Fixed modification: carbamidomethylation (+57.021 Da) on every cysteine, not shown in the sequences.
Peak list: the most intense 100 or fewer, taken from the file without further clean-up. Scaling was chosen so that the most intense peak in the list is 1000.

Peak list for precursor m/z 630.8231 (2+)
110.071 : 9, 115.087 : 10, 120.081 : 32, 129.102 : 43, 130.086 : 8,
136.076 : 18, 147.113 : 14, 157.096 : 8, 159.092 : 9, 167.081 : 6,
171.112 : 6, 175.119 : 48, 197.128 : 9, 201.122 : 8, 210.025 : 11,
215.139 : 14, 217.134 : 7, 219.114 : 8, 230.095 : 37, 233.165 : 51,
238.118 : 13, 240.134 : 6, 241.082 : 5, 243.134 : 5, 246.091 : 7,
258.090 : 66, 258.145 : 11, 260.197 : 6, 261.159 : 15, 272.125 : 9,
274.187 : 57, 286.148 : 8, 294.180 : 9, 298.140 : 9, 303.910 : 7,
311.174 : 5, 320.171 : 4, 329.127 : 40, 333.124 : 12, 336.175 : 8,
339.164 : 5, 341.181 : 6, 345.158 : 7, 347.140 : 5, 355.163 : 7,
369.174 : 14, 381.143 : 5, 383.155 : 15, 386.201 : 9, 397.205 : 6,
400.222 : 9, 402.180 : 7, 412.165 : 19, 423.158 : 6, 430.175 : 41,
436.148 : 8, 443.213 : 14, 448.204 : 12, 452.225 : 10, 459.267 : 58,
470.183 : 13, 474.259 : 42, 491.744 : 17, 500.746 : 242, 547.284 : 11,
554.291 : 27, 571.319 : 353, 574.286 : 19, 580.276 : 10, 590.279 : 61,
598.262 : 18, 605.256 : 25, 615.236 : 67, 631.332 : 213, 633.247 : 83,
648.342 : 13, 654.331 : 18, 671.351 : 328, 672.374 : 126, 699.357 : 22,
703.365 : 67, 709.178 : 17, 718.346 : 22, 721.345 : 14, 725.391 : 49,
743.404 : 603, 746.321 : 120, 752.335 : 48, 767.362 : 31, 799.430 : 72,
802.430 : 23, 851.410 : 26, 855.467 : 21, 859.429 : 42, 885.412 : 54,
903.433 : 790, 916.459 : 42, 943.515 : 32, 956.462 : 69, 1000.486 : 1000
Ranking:
- IFPCATPAEVR - 99%
Modified residues: only the fixed ones | Chemical formula: C56H89N15O16S | Precursor error: -1.3 ppm | Matched intensity: 62% | Bond coverage: 7 of 10 | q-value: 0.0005 | From protein: sulfate adenylyltransferase (PPAR00522_LOCUS951, A0A7S0UMV0) | Location: 215-225 | Neutral mass: 1259.632 Da
Fragment matches:
175.119 → y1
274.187 → y2
571.319 → y5
743.404 → y7
903.433 → y8
452.225 → y8(2+)
1000.486 → y9
500.746 → y9(2+)
574.286 → y10(2+)
261.159 → b2
386.201 → y3-17
554.291 → y5-17
725.391 → y7-18
443.213 → y8-18(2+)
491.744 → y9-18(2+)
233.165 → a2
230.095 → int(PC-28)
258.090 → int(PC)
298.140 → int(PAE)
329.127 → int(PCA)
333.124 → int(CAT)
341.181 → int(ATPA)
397.205 → int(PAEV)
430.175 → int(PCAT)
598.262 → int(PCATPA)
120.081 → F immonium

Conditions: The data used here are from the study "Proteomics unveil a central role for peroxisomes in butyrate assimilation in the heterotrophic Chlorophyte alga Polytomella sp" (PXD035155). The biological material was derived from Polytomella sp. SAG 198.80. Proteins were digested with trypsin. The instrument in this experiment was Q Exactive HF.